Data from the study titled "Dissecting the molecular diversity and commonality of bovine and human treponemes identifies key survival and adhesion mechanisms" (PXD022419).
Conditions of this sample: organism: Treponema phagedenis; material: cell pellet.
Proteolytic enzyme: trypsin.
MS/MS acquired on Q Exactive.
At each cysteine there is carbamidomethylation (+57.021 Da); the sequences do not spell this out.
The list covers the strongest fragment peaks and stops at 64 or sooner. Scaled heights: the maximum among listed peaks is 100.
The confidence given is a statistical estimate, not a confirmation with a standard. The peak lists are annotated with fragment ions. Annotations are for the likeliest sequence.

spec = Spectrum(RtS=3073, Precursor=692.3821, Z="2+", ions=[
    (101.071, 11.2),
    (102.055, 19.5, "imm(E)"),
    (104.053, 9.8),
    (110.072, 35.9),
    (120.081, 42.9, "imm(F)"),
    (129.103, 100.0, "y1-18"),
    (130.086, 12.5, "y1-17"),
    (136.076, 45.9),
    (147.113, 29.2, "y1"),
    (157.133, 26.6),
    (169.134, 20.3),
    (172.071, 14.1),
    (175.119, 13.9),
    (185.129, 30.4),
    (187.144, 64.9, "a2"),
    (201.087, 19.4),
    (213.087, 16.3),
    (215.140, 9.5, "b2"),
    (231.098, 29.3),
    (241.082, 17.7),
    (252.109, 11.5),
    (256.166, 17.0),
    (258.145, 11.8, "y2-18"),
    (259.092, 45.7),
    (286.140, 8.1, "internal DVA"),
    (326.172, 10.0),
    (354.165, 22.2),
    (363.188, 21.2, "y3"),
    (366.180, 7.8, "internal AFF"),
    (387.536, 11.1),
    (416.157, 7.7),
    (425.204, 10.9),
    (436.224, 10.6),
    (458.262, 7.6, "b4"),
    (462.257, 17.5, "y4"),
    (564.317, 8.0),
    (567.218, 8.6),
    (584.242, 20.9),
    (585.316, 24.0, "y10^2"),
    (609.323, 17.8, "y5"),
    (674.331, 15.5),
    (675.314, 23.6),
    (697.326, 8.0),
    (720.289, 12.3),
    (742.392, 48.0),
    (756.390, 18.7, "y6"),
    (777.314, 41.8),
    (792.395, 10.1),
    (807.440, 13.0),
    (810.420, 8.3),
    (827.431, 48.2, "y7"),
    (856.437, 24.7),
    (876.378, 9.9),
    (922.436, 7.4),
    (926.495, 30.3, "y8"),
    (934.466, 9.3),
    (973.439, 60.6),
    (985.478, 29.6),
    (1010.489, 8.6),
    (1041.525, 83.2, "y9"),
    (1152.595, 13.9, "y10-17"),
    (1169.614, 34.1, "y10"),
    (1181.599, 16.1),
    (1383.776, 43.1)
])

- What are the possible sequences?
  TLKDVAFFVSEK
Posterior probability: 0.99

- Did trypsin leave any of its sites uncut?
  missed=1; after K3.

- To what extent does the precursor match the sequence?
  Calculated m/z: 692.3796; error: +3.7 ppm.